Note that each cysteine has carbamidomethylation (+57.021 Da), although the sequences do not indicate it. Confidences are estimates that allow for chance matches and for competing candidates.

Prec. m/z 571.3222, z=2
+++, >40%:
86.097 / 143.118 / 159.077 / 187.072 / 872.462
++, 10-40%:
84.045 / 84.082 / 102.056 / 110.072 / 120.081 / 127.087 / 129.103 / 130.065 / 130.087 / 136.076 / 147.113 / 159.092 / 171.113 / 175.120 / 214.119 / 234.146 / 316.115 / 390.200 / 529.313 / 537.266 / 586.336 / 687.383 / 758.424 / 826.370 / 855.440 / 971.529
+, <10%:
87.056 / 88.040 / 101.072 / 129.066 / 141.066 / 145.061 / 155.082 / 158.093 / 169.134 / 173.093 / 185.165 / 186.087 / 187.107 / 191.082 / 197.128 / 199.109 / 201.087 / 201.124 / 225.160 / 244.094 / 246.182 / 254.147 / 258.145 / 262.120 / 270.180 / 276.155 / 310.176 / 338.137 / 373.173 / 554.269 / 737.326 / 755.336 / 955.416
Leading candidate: GLVNATGPWVK
Posterior probability: 0.99
Chemical formula: C53H84N14O14 | Calculated monoisotopic mass: 1140.6291 Da | Matched intensity: 46% | Cleavages seen: 8 of 10 | Residues the ladder does not order: G1-L2, P8-W9
Explained peaks: 86.097: imm. L/I; 872.462: y8; 143.118: a2; 171.113: b2; 687.383: y6; 129.103: y1-18; 147.113: y1; 758.424: y7; 586.336: y5; 84.082: imm. K-17; 159.092: imm. W; 529.313: y4; 971.529: y9; 130.087: y1-17; 855.440: y8-17; 270.180: b3; 87.056: imm. N; 246.182: y2

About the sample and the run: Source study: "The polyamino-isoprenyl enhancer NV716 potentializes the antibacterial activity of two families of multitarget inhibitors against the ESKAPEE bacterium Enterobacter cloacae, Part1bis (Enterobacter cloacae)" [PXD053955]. The biological source of the sample is Enterobacter cloacae. Sample details: strain: ATCC 23355; material: cell lysate; extract: streptavidin enrichment of click-labelled proteins. The digestion used trypsin. Tandem mass spectra were obtained on Q Exactive Plus. Charge deconvolution was applied to those fragments whose charge was readable.